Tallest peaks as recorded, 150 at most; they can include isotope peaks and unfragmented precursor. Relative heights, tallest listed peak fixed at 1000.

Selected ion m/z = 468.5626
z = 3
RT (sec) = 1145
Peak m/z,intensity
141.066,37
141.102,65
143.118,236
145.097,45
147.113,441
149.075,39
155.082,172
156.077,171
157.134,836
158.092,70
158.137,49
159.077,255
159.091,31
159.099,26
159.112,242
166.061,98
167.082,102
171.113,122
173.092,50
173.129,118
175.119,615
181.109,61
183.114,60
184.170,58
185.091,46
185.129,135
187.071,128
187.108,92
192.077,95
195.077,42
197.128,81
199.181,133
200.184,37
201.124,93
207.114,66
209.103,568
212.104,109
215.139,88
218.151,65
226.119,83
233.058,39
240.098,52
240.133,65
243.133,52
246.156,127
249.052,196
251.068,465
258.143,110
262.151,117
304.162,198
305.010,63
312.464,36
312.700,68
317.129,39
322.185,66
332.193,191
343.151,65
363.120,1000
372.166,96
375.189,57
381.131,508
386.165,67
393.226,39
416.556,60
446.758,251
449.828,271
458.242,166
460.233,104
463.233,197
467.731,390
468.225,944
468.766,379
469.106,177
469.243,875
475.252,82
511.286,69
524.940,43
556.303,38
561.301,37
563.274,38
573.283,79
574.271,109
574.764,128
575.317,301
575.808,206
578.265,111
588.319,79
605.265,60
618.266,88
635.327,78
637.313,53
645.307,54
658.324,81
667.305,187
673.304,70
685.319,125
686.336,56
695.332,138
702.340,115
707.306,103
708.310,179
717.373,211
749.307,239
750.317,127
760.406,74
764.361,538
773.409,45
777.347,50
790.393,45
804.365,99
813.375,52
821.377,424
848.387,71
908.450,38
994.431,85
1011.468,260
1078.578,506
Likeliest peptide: AIAHYEQQMGQK
Estimated probability: 0.99
Modified residues: none
Elemental formula: C60H94N18O19S
Theoretical neutral mass: 1402.6663 Da
Order taken from the database: A1-I2, G10-Q11
Marked peaks:
- 157.13: a2
- 147.11: y1
- 1011.47: y8
- 463.23: y4
- 332.19: y3
- 185.13: b2
- 574.76: y9++
- 685.32: b6
- 702.34: prec++
- 258.14: y2-NH3
- 574.27: y5-NH3
- 994.43: y8-NH3
- 848.39: y7
- 813.38: b7
- 158.14: a2 iso1
- 393.23: b4

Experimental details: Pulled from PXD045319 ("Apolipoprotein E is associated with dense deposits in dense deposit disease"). The analysed material came from Homo sapiens. FFPE kidney sections; glomeruli laser-microdissected, heat-extracted in Tris/zwittergent, reduced (TCEP), alkylated, trypsin/LysC digested; nanoLC C18 80-min gradient, DDA on Orbitrap Exploris 480 or Q Exactive HF. Sample conditions: material: laser-microdissected glomeruli (FFPE kidney biopsy); clinical group: C3 glomerulonephritis. Protease: trypsin.